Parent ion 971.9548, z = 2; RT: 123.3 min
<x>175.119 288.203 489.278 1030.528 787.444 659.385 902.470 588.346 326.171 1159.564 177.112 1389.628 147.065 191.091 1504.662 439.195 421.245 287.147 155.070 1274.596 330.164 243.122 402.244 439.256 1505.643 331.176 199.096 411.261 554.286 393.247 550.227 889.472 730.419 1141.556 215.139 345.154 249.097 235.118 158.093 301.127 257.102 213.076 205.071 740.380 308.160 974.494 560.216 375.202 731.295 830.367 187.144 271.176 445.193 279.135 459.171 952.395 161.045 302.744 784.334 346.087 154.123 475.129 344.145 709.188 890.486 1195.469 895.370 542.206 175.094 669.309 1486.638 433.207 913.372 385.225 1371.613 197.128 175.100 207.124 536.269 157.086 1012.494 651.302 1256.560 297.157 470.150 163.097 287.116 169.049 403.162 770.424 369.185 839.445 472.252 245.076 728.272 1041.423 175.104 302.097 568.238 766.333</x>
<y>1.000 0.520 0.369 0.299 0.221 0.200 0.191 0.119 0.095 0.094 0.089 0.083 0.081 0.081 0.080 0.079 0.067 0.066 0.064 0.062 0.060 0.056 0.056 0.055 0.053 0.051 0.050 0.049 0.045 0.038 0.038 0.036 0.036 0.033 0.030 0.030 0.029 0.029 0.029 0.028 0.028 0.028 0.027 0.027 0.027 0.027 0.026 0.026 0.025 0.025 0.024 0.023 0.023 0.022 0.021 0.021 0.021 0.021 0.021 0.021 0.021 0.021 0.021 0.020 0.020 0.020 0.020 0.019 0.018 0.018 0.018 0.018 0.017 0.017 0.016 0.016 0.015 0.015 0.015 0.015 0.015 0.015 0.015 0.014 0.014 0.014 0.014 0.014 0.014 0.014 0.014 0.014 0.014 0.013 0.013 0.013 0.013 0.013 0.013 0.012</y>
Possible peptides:
1) (-17.03)-QLTLDDDEGADGAAVSNIR (99%)
Mods: cyclisation to pyroglutamate on the N-terminus | Calculated monoisotopic mass: 1941.8916 Da | Explained intensity: 73% | Protein: Peptidylprolyl isomerase (CHLRE_10g457000v5, A0A2K3DBL2)
Peaks accounted for:
175.119  y1
288.203  y2
402.244  y3
489.278  y4
588.346  y5
659.385  y6
730.419  y7
787.444  y8
902.470  y9
1030.528  y11
1159.564  y12
1274.596  y13
1389.628  y14
1504.662  y15
326.171  b3
439.256  b4
554.286  b5
669.309  b6
784.334  b7
913.372  b8
158.093  y1-NH3
271.176  y2-NH3
385.225  y3-NH3
472.252  y4-NH3
770.424  y8-NH3
1141.556  y12-H2O
1371.613  y14-H2O
1486.638  y15-H2O
308.160  b3-H2O
421.245  b4-H2O
536.269  b5-H2O
651.302  b6-H2O
766.333  b7-H2O
895.370  b8-H2O
952.395  b9-H2O
1195.469  b12-H2O
197.128  a2
411.261  a4
187.144  int(LT-CO)
215.139  int(LT)
245.076  int(DE)
302.097  int(DEG)
330.164  int(TLD)
344.145  int(LDD)
346.087  int(DDD)
445.193  int(TLDD)
459.171  int(LDDD)
475.129  int(DDDE)

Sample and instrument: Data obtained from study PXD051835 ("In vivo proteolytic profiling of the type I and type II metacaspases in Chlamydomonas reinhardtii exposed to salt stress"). The origin of the sample is Chlamydomonas reinhardtii. Conditions of this sample: material: cells; extract: N-terminal peptides enriched by strong cation exchange; mix: wild type (light label) and metacaspase mutant (heavy label). Protein digestion was performed with trypsin. Spectra were recorded on Q Exactive HF using HCD fragmentation.